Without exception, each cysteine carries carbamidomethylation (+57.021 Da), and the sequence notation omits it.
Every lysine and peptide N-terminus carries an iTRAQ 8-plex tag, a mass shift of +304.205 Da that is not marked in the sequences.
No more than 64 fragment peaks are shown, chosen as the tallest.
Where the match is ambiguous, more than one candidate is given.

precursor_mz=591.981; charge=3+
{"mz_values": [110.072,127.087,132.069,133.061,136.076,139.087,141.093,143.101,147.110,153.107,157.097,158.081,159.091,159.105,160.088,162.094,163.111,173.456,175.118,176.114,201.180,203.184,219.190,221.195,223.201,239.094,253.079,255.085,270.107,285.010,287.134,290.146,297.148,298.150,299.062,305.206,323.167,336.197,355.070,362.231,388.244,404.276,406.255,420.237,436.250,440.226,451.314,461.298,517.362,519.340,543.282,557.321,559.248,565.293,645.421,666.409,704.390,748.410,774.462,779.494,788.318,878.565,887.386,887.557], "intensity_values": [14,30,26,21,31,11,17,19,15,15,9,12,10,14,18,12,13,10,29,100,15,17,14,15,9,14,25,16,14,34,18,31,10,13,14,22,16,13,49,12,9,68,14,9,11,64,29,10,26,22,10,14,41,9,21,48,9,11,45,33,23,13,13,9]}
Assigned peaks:
mz,ion
175.118,y1
270.107,internal DGP
290.146,y2
404.276,b1
517.362,b2
559.248,y5
645.421,b3
774.462,b4
788.318,y7
887.386,y8
887.557,b5
Match: VLQELVNDGPDDR
Probability: 0.99
Molecular formula: C68[13C]7H124N21[15N]O27
Calculated monoisotopic mass: 1772.9211 Da
Bonds covered: 9 of 12

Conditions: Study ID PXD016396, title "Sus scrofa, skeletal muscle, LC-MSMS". Species: Sus scrofa domesticus. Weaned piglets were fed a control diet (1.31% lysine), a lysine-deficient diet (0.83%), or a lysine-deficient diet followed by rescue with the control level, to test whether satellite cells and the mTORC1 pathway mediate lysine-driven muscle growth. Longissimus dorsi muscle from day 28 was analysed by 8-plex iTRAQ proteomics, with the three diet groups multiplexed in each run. Sample conditions: run type: fraction series; strain: Duroc x Landrace x Large White crossbred; material: longissimus dorsi skeletal muscle; multiplexed diets: control (1.31% lysine), lysine deficiency (0.83% lysine), lysine rescue, pooled reference; fraction: 8. The digesting enzyme was trypsin. Precursors were fragmented using HCD; instrument: Orbitrap Fusion.